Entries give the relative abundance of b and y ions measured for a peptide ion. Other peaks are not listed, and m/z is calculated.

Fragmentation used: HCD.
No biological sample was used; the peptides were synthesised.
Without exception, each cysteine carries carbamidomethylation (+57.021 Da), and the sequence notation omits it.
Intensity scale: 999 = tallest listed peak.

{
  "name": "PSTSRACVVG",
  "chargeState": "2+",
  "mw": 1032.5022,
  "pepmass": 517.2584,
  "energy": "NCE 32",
  "peaks": [[175.108, 230, "y2"], [185.092, 160, "b2"], [286.140, 10, "b3"], [380.674, 999, "b7 2+"], [430.208, 599, "b8 2+"], [479.742, 110, "b9 2+"], [529.273, 40, "b5"], [600.310, 40, "b6"], [661.345, 20, "y6"], [748.377, 120, "y7"], [760.341, 410, "b7"], [849.425, 430, "y8"], [859.409, 739, "b8"], [936.457, 769, "y9"]]
}

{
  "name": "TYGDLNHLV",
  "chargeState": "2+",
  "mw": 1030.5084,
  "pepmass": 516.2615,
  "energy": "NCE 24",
  "peaks": [[231.170, 10, "y2"], [265.118, 310, "b2"], [322.140, 30, "b3"], [368.229, 30, "y3"], [401.180, 20, "b7 2+"], [437.167, 30, "b4"], [457.722, 40, "b8 2+"], [465.738, 100, "y8 2+"], [482.272, 40, "y4"], [595.356, 60, "y5"], [710.383, 50, "y6"], [767.405, 999, "y7"], [801.353, 30, "b7"], [914.437, 10, "b8"], [930.468, 50, "y8"]]
}

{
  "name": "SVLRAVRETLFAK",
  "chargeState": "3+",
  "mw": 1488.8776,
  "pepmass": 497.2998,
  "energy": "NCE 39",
  "peaks": [[147.113, 684, "y1"], [183.113, 27, "y3 2+"], [187.108, 137, "b2"], [218.150, 260, "y2"], [365.218, 55, "y3"], [391.753, 82, "b7 2+"], [456.275, 110, "b8 2+"], [506.799, 465, "b9 2+"], [517.803, 27, "y9 2+"], [527.330, 178, "b5"], [563.341, 739, "b10 2+"], [579.350, 27, "y5"], [626.398, 41, "b6"], [636.875, 999, "b11 2+"], [652.396, 14, "y11 2+"], [672.393, 342, "b12 2+"], [708.393, 27, "y6"], [1125.674, 27, "b10"]]
}

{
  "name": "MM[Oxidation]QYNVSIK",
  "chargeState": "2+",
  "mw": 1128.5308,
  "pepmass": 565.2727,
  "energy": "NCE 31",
  "peaks": [[147.113, 290, "y1"], [260.197, 140, "y2"], [279.083, 330, "b2"], [347.229, 330, "y3"], [407.142, 130, "b3"], [446.297, 120, "y4"], [499.752, 240, "y8 2+"], [560.340, 250, "y5"], [570.205, 20, "b4"], [684.248, 30, "b5"], [723.404, 539, "y6"], [783.316, 30, "b6"], [851.462, 999, "y7"], [998.498, 200, "y8"]]
}

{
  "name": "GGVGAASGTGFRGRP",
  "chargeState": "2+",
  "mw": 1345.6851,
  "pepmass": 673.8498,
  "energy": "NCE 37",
  "peaks": [[115.050, 23, "b2"], [116.071, 139, "y1"], [214.119, 325, "b3"], [271.140, 604, "b4"], [272.172, 70, "y2"], [329.193, 395, "y3"], [342.177, 441, "b5"], [395.720, 58, "y7 2+"], [413.214, 151, "b6"], [424.230, 163, "y8 2+"], [467.746, 128, "y9 2+"], [485.294, 35, "y4"], [500.246, 58, "b7"], [503.265, 197, "y10 2+"], [509.757, 81, "b12 2+"], [538.783, 197, "y11 2+"], [567.294, 779, "y12 2+"], [616.318, 999, "b14 2+"], [616.828, 732, "y13 2+"], [645.339, 163, "y14 2+"], [658.315, 35, "b9"], [689.384, 58, "y6"], [790.432, 35, "y7"], [847.453, 116, "y8"], [934.485, 209, "y9"], [1005.522, 174, "y10"], [1018.506, 209, "b12"], [1075.528, 35, "b13"], [1076.560, 70, "y11"], [1133.581, 128, "y12"]]
}